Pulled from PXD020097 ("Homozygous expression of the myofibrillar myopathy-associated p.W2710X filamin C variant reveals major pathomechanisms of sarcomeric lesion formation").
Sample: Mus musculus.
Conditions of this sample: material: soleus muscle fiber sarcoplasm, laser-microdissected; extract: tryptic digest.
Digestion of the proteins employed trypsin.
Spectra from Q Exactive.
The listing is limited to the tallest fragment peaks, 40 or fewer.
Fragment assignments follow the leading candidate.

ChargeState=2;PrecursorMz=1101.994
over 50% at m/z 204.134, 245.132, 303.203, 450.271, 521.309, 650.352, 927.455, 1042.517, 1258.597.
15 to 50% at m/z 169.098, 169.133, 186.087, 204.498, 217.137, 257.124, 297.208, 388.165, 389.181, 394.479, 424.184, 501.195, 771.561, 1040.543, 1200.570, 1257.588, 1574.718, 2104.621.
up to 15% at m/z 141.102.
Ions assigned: -
ID: none found